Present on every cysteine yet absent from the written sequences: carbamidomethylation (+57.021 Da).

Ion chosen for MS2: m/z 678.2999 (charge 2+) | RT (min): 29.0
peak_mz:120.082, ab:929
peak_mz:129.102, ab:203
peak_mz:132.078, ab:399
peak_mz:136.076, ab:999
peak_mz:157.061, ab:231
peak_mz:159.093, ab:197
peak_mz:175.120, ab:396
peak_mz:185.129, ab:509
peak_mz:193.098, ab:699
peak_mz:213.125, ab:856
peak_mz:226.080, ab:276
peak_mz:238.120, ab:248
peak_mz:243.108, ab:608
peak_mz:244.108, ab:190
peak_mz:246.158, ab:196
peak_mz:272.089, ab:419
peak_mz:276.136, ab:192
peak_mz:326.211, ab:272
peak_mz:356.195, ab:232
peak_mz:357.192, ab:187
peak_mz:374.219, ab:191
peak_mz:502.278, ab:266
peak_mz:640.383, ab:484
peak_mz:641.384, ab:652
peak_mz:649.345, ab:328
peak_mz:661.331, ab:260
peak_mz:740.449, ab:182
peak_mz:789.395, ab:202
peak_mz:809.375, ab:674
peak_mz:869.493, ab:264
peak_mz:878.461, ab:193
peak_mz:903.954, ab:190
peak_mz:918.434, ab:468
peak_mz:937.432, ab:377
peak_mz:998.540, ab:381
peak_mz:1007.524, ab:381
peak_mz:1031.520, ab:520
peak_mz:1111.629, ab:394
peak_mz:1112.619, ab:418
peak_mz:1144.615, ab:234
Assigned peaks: [(120.082, "Imm-F"), (157.061, "b(2)"), (175.120, "y(1)"), (246.158, "y(2)"), (272.089, "b(3)"), (357.192, "y(3)-NH3"), (374.219, "y(3)"), (502.278, "y(4)"), (649.345, "y(5)"), (809.375, "y(6)"), (937.432, "y(7)")]
Matches:
1. [Formyl]-GADFQCFQQAR | 85%
Modified residues: formylation on the N-terminus | Chemical formula: C57H82N18O19S | Precursor mass error: +9.4 ppm | Matched intensity: 27% | Bonds covered: 9 of 10 | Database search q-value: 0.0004 | From protein: Collagen alpha-1(XVIII) chain (COL18A1, P39060) | Neutral mass: 1354.585 Da | Residues the ladder does not order: G1-A2

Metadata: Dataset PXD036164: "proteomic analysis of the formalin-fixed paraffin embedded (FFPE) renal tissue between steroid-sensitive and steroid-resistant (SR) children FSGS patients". Species: Homo sapiens. Sample details: material: kidney biopsy, formalin-fixed paraffin-embedded; clinical group: focal segmental glomerulosclerosis (children). Protease for the digest: trypsin. Which instrument and fragmentation? Q Exactive HF and HCD.